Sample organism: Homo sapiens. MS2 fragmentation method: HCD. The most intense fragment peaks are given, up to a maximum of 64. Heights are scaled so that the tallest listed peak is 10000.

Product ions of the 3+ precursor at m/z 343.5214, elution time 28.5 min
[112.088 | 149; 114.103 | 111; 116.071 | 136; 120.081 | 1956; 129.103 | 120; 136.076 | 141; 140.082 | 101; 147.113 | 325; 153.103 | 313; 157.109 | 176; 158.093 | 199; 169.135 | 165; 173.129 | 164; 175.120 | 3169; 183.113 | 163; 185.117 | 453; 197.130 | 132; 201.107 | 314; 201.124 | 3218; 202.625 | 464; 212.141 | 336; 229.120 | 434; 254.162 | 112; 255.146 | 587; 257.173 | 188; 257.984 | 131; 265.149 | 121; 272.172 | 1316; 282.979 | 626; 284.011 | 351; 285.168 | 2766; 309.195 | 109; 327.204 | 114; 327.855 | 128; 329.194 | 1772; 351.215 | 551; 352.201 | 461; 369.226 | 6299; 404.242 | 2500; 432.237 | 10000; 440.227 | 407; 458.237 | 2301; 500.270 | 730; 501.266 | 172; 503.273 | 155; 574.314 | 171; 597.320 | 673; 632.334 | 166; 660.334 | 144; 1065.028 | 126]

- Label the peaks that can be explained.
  {"y1 +R": 175.120, "y2 +P": 272.172, "y3 +P": 369.226, "y3++": 185.117, "y4 +M": 500.270, "y5 +P": 597.320, "b2 +RQ": 285.168, "b3 +F": 432.237, "b4++ +P": 265.149, "b5 +M": 660.334, "y1-H2O": 157.109, "y1-NH3": 158.093, "y2-H2O": 254.162, "y2-NH3": 255.146, "y3-H2O": 351.215, "y3-NH3": 352.201, "a2": 257.173, "a3": 404.242, "a5": 632.334, "imm. R-NH3": 112.088, "imm. F": 120.081}

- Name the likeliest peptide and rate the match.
  1. RQFPMPPR (very high)

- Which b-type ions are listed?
  b2, b3, b4 and b5.

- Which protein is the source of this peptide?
  Protein Smaug homolog 2 (SAMD4B, Q5PRF9), residues 574 to 581.

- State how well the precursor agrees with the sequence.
  The deviation from the calculated m/z of 343.5201 is +3.7 ppm.